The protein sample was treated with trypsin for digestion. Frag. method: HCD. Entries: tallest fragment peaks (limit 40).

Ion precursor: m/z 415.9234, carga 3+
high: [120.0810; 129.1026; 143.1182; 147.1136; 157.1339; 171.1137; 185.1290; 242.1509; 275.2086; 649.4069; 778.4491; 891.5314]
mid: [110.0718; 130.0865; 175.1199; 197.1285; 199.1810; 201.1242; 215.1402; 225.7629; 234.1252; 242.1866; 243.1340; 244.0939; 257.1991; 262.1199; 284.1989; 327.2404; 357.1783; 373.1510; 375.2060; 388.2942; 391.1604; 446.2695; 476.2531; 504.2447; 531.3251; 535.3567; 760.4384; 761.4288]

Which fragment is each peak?
147.1136,y1
275.2086,y2
388.2942,y3
535.3567,y4
649.4069,y5
778.4491,y6
891.5314,y7
446.2695,y7^2
531.3251,y9^2
185.1290,b2
242.1509,b3
129.1026,y1-H2O
130.0865,y1-NH3
257.1991,y2-H2O
760.4384,y6-H2O
761.4288,y6-NH3
157.1339,a2
143.1182,internal GL-CO
171.1137,internal GL
215.1402,internal LE-CO
234.1252,internal NF-CO
242.1866,internal IK
243.1340,internal LE
244.0939,internal EN
262.1199,internal NF
284.1989,internal GLL
357.1783,internal LEN
373.1510,internal ENF-H2O
375.2060,internal NFI
391.1604,internal ENF
504.2447,internal LENF
120.0810,immonium F

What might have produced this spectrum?
LAGLLENFIKK, 0.99

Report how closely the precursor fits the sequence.
The calculated m/z comes out at 415.9237, for an error of -0.7 ppm.